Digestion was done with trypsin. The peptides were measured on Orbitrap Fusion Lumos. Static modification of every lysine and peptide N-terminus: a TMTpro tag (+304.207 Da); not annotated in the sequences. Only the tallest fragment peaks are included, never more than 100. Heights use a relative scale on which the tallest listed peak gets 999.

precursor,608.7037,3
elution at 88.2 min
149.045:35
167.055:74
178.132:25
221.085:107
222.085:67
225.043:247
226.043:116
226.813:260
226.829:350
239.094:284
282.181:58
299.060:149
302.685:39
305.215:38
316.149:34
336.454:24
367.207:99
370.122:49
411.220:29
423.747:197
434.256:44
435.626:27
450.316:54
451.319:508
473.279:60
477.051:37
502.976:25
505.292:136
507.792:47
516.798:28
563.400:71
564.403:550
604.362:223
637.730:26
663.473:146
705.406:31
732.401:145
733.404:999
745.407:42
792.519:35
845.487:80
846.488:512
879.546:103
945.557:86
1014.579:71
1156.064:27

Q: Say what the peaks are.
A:
y1+ +K	451.319
y2+ +L	564.403
y3+ +V	663.473
y4+ +E	792.519
y5+ +S	879.546
b1+ +E	434.256
b2+ +A	505.292
b3+ +V	604.362
b4+ +E	733.404
b5+ +I	846.488
b6+ +V	945.557
b7-H2O+	1014.579
a4+	705.406
int. VSE	316.149
intact tag	305.215

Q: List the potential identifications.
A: EAVEIVSEVLK
Confidence in the match: 99%

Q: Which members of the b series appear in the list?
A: b1, b2, b3, b4, b5 and b6.

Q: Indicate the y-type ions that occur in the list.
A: y1, y2, y3, y4 and y5.

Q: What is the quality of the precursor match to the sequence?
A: The computed m/z is 608.7040; the error is therefore -0.5 ppm.

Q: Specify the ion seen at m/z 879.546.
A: Identity of m/z 879.546: y5+ - the last 5 residues (SEVLK), charge 1+.